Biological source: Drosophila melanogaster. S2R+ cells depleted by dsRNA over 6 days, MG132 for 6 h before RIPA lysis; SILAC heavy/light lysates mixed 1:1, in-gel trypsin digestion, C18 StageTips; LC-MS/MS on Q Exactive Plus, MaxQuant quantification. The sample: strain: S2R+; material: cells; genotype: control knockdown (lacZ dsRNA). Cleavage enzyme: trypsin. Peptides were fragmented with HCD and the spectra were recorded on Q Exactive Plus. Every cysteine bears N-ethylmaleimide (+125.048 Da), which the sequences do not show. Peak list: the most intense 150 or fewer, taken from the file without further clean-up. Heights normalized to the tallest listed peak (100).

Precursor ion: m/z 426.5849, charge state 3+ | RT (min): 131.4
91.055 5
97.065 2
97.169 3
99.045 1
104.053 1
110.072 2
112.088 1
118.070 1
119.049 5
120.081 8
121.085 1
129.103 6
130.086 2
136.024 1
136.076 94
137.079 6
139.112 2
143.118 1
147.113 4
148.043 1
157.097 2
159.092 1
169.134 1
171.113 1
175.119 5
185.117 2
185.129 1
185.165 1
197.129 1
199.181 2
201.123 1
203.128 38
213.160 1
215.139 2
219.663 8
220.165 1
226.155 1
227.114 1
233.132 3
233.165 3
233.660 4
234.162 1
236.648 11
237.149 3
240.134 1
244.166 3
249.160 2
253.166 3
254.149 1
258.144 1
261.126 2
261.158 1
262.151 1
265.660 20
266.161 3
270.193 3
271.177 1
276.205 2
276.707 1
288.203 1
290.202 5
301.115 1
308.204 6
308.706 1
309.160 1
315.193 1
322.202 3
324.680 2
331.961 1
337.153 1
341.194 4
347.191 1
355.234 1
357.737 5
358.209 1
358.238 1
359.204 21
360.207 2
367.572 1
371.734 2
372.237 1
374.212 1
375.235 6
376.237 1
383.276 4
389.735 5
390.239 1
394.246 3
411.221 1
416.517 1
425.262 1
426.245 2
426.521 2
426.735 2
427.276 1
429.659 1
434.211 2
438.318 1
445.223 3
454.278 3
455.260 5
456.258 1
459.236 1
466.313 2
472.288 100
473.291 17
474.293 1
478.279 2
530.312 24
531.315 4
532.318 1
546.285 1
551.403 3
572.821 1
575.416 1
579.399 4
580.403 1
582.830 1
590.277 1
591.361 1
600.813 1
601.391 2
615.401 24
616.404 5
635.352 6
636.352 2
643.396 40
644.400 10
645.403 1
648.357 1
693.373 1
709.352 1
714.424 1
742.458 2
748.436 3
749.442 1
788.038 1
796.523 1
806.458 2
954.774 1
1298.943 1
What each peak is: y2 (288.203), y3 (375.235), y4 (472.288), y4++ (236.648), y5 (635.352), y6 (748.436), y9++ (582.830), b2 (270.193), b3 (383.276), b4 (530.312), b4++ (265.660), b5 (643.396), b5++ (322.202), b6 (806.458), y2-NH3 (271.177), y3-NH3 (358.209), y4-H2O (454.278), y4-NH3 (455.260), b2-NH3 (253.166), b4-CH4SO (466.313), b5-CH4SO (579.399), b6-CH4SO (742.458), a5 (615.401), internal IM(ox)-CO (233.132), internal IM(ox) (261.126), internal PSR (341.194), internal IM(ox)L (374.212), imm(M) (104.053), imm(R-NH3) (112.088), imm(Y) (136.076), imm(Y) isotope (137.079), y4++ isotope (237.149), b4++ isotope (266.161), y3 isotope (376.237), y4 isotope (473.291), y4 2nd isotope (474.293), b4 isotope (531.315), b4 2nd isotope (532.318), b5-CH4SO isotope (580.403), a5 isotope (616.404), y5 isotope (636.352), b5 isotope (644.400), b5 2nd isotope (645.403), y6 isotope (749.442)
First choice: IRIM(ox)LYPSRI
Certainty: secure, 99%
Elemental formula: C58H100N16O14S; Calculated mass: 1276.7326 Da; Bond coverage: 8 of 9; Source protein: Large ribosomal subunit protein eL33 (RpL35A, Q9VNB9); Position in protein: 148-157; Organism: Drosophila melanogaster; Residues whose order the peaks leave open: R9-I10